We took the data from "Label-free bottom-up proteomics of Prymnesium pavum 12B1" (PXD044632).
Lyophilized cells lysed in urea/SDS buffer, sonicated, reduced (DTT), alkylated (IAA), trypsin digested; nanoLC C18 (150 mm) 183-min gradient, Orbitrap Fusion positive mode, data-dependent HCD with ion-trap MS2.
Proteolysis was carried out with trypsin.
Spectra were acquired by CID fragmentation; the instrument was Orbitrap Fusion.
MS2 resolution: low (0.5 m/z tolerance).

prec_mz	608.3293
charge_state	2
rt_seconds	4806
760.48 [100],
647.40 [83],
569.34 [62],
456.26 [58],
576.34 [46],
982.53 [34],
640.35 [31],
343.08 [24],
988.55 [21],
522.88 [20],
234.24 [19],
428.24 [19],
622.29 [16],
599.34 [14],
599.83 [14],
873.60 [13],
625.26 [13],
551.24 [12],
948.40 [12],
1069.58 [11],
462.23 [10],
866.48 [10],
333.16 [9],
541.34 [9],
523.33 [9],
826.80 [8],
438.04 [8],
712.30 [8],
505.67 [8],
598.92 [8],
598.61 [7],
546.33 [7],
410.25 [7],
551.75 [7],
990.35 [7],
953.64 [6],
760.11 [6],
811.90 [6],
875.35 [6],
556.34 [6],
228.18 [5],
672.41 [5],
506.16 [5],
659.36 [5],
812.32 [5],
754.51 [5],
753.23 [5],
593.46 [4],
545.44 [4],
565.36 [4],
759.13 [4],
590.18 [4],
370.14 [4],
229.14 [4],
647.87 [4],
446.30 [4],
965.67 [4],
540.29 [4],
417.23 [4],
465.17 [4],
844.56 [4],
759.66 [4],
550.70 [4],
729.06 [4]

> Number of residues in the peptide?
12 residues in total.

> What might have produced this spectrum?
GGIDILANEVSK
Estimated probability: 99%

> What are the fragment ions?
760.48 (y7), 647.40 (y6), 569.34 (b6), 456.26 (b5), 576.34 (y5), 982.53 (b10), 640.35 (b7), 343.08 (b4), 988.55 (y9), 234.24 (y2), 428.24 (a5), 622.29 (b7-H2O), 599.34 (p-H2O^2), 873.60 (y8), 551.24 (y10^2 or b6-H2O), 1069.58 (b11), 462.23 (y4), 866.48 (b9-NH3), 333.16 (y3), 541.34 (a6), 228.18 (b3), 754.51 (b8)